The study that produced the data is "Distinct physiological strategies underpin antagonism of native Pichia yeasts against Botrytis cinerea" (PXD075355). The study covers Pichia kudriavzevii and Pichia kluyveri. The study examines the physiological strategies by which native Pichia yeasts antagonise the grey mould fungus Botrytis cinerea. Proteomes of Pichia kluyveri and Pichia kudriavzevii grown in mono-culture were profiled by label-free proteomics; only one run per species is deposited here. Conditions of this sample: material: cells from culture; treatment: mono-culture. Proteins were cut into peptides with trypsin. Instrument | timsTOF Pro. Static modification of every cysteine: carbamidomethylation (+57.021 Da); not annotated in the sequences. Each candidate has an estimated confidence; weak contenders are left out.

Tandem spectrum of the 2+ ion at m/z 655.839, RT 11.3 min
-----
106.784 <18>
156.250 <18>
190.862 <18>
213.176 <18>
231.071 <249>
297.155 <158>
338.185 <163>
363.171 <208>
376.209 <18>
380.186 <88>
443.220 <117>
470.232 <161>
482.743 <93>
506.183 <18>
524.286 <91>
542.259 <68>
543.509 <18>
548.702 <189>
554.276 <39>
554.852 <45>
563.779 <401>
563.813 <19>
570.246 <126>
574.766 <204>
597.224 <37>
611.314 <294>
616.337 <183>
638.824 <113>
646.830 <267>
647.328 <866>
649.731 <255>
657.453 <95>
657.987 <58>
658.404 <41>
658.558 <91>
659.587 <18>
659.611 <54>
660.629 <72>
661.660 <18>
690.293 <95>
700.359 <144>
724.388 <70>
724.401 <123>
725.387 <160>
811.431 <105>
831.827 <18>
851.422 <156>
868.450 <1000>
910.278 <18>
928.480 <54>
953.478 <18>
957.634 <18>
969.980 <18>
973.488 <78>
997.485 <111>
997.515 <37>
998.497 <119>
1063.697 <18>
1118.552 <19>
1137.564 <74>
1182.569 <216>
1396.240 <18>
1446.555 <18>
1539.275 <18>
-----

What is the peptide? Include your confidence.
KGQEGSISSVYR
Match probability: 99%

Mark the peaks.
297.155  b3-NH3
338.185  y2
443.220  b4
524.286  y4
554.276  y10-H2O(2+)
570.246  b6-NH3
611.314  y5
646.830  parent-H2O(2+)
647.328  parent-NH3(2+)
700.359  b7
724.401  y6
811.431  y7
851.422  y8-NH3
868.450  y8
973.488  b10
997.485  y9
998.497  y9+i
1118.552  b11-H2O
1182.569  y11

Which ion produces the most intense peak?
m/z 868.450 represents y8, namely the last 8 residues (GSISSVYR), charge 1+.

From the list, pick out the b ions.
b4, b7 and b10.

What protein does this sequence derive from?
60S ribosomal protein L26-B (CAS74_004911, A0A099P6W2, Pichia kudriavzevii), residues 80 to 91; the same sequence is also encoded elsewhere (other genes: 2).